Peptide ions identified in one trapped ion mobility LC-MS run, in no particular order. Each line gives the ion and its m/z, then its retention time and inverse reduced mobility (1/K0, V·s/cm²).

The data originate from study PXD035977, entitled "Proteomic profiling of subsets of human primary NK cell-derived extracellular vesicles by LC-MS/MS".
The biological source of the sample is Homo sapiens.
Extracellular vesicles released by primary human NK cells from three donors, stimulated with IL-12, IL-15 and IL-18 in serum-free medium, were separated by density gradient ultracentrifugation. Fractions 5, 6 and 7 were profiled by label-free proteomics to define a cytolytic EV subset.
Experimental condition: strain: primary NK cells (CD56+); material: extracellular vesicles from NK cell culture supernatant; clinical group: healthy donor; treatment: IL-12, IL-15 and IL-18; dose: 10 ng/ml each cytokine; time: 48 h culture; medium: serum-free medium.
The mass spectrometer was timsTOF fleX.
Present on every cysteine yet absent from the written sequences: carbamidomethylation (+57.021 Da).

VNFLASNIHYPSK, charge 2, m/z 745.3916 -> 1/K0 1.061, RT 24.0 min
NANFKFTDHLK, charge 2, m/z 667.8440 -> 1/K0 1.015, RT 47.0 min
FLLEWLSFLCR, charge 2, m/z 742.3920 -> 1/K0 1.037, RT 62.6 min
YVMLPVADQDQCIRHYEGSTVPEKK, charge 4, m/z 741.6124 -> 1/K0 0.975, RT 22.8 min
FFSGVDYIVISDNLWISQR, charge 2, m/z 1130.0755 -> 1/K0 1.249, RT 56.8 min
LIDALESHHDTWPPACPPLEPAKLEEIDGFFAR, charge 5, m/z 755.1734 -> 1/K0 1.043, RT 47.7 min
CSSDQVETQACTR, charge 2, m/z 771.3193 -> 1/K0 1.003, RT 8.5 min
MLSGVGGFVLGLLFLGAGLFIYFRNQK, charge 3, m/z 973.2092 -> 1/K0 1.251, RT 65.8 min
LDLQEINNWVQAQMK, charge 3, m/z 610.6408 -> 1/K0 0.866, RT 52.3 min
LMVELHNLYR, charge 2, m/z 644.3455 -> 1/K0 0.995, RT 25.6 min
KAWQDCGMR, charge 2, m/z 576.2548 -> 1/K0 0.896, RT 8.6 min
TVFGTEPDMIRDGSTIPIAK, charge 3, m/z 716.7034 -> 1/K0 0.976, RT 33.3 min
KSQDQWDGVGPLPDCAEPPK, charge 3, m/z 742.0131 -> 1/K0 0.912, RT 16.1 min
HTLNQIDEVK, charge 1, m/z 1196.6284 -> 1/K0 1.272, RT 53.1 min
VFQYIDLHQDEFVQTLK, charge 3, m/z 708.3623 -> 1/K0 0.945, RT 39.1 min